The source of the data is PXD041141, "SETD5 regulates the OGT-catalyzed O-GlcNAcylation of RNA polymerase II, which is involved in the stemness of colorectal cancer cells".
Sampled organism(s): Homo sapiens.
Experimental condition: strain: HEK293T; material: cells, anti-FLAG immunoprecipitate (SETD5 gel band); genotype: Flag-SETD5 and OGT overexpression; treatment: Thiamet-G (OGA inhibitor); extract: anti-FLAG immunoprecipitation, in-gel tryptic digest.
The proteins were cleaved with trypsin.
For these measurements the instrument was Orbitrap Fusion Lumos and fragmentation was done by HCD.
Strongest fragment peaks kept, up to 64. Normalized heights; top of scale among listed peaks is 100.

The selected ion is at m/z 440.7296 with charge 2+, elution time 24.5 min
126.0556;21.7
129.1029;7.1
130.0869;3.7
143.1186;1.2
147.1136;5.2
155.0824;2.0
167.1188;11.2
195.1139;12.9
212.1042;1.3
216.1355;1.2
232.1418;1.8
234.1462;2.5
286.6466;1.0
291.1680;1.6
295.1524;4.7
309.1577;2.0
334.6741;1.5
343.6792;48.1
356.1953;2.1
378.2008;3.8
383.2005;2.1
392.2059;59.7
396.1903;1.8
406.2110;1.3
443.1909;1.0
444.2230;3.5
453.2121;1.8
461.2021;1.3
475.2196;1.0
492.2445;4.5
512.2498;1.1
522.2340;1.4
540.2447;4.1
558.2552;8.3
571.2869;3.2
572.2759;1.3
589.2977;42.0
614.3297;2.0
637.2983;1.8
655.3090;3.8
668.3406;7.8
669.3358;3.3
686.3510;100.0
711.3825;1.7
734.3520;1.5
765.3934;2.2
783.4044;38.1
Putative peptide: PPPPNSGSK, 99%
Cleavages seen: 8 of 8
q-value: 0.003
Observed mass: 879.445 Da
Residues whose order the peaks leave open: none
Labelled peaks:
129.10,y1-H2O
130.09,y1-NH3
147.11,y1
167.12,a2
195.11,b2
212.10,internal-PN
216.14,y2-H2O
234.15,y2
291.17,y3
295.15,y6++
309.16,internal-PPN
334.67,y7-H2O++
343.68,y7++
378.20,y4
383.20,y8-H2O++
392.21,y8++
396.19,internal-PPNS
406.21,internal-PPPN
443.19,internal-PNSGS
453.21,internal-PPNSG
475.22,y5-NH3
492.24,y5
540.24,internal-PPNSGS
571.29,y6-H2O
589.30,y6
668.34,y7-H2O
686.35,y7
734.35,b8
765.39,y8-H2O
783.40,y8